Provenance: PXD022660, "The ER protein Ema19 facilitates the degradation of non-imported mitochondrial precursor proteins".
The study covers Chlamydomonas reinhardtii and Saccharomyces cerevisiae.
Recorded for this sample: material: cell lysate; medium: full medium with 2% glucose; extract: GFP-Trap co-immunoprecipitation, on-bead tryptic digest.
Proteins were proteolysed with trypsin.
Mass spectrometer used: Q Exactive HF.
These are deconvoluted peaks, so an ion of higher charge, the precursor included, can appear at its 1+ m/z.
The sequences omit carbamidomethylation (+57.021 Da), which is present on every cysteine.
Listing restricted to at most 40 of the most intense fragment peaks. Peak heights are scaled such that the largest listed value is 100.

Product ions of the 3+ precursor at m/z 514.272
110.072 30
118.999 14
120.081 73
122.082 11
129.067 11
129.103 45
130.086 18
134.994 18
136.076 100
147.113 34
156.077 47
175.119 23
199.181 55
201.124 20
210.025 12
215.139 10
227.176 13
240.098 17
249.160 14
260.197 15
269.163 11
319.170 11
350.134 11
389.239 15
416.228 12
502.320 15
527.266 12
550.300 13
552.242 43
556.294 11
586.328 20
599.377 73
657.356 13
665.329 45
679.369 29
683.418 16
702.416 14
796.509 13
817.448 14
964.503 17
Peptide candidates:
1. DGLHEIYNPLEIK: almost certain, 99%
PTMs: none | Calculated monoisotopic mass: 1539.7933 Da | Intensity explained: 44% | Bonds covered: 7 of 12 | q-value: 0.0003 | Source protein: Glucose N-acetyltransferase 1 (GNT1, Q12096) | Position in protein: 50-62
Peak annotations: y1 +K = 147.11 | y2 +I = 260.20 | y3 +E = 389.24 | y4 +L = 502.32 | y5 +P = 599.38 | b5 = 552.24 | b6 +I = 665.33 | y1-18 = 129.10 | y1-17 = 130.09 | imm(H) = 110.07 | imm(Y) = 136.08